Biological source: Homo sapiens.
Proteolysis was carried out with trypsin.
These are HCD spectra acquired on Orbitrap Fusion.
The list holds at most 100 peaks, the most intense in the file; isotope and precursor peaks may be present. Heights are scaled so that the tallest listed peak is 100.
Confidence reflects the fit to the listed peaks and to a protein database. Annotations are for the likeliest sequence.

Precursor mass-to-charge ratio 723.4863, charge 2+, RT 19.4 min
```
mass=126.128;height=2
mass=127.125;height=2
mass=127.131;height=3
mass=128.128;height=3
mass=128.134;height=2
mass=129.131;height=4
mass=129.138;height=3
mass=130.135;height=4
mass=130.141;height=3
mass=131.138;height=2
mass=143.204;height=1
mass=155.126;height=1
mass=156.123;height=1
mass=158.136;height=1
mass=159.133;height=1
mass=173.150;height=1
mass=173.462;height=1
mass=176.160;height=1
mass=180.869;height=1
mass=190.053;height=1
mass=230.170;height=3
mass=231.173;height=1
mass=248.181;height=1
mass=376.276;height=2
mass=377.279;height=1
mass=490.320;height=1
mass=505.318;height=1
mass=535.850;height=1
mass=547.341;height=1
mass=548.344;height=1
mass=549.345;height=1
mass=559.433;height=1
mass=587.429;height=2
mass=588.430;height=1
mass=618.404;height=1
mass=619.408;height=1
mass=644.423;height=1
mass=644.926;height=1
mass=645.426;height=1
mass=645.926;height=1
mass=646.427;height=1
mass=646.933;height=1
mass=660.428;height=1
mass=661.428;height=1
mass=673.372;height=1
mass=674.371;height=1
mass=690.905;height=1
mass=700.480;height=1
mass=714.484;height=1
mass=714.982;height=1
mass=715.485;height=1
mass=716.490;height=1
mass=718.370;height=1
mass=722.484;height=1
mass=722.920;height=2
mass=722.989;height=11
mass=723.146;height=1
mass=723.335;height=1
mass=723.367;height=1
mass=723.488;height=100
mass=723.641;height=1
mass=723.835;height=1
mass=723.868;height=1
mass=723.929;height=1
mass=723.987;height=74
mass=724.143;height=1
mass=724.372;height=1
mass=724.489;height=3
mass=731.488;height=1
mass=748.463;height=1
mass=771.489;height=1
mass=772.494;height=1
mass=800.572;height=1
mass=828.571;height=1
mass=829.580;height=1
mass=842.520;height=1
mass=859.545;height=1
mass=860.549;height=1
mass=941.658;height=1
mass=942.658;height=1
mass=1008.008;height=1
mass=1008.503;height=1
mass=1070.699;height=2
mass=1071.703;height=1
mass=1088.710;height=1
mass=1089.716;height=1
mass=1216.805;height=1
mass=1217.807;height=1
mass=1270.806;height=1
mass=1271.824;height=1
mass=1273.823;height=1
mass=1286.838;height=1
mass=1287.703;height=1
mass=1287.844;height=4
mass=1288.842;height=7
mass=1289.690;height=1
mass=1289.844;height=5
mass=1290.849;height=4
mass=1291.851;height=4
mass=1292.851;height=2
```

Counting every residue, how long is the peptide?
Residue count: 7.

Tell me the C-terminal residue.
Lysine, i.e. K.

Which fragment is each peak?
- y(1), 376.28
- y(2), 505.32
- y(3), 618.40
- y(4), 731.49
- y(6), 859.55
- b(1), 587.43
- b(3), 715.49
- b(4), 828.57
- b(5), 941.66
- b(6), 1070.70
- b(6)^2, 535.85
- y(5)-NH3, 771.49
- y(6)-NH3, 842.52
- a(1), 559.43
- a(4), 800.57
- prec-H2O^2, 714.48
- prec^2, 723.49
- cleaved tag, 230.17
- tag reporter, 126.13
- tag reporter, 127.13
- tag reporter, 127.13
- tag reporter, 128.13
- tag reporter, 128.13
- tag reporter, 129.13
- tag reporter, 129.14
- tag reporter, 130.14
- tag reporter, 130.14
- tag reporter, 131.14
- cleaved tag+i, 231.17
- y(1)+i, 377.28
- b(1)+i, 588.43
- y(3)+i, 619.41
- prec-H2O^2+i, 714.98
- b(3)+i, 716.49
- b(4)+i, 829.58
- y(6)+i, 860.55
- b(5)+i, 942.66
- b(6)+i, 1071.70

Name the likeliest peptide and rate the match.
(tmt)-K(tmt)AGLLEK(tmt)
Estimated probability: 90%